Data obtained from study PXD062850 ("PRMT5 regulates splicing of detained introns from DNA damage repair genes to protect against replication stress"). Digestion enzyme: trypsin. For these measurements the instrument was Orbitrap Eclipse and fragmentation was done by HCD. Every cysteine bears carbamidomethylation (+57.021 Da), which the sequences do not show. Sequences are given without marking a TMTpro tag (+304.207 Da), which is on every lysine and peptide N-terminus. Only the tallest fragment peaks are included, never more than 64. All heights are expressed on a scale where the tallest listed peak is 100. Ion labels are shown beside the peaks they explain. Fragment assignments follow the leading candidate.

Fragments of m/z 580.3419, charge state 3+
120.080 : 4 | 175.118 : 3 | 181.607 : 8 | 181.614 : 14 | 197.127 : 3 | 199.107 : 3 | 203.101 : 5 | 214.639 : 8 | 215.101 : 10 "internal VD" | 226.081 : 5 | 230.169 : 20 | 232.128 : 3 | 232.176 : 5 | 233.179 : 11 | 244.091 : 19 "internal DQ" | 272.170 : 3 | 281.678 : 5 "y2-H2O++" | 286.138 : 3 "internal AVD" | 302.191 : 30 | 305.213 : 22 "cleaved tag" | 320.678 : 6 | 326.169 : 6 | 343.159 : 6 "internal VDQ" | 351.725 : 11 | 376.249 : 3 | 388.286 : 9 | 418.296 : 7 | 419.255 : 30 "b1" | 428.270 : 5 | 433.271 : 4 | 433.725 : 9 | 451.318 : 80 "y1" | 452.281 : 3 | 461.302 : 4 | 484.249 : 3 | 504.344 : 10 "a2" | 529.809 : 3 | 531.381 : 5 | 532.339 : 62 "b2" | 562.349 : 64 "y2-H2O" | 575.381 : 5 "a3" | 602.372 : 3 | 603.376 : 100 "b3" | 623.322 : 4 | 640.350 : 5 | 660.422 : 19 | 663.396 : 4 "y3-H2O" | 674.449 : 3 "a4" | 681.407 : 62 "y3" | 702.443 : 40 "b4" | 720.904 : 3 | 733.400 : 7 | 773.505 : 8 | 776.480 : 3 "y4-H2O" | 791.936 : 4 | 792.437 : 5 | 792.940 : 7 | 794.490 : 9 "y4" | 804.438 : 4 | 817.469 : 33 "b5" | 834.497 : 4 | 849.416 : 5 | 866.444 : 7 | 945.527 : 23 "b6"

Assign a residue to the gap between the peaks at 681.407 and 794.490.
Here the gap is 113.083, a match for leucine or isoleucine (L/I) with its residue mass of 113.084.

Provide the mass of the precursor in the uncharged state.
First m/z − 1.00728, then × 3: 1738.004 Da.

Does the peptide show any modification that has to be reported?
Nope.

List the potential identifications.
NIAVDQLTEK (high)

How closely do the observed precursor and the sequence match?
Calculated m/z 580.3447 implies an error of -4.8 ppm.

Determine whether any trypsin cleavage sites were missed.
The peptide contains none.

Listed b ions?
b1, b2, b3, b4, b5 and b6.

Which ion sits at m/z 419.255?
Ion: b1. m/z: 419.255. Corresponds to the first residue (N), charge 1+.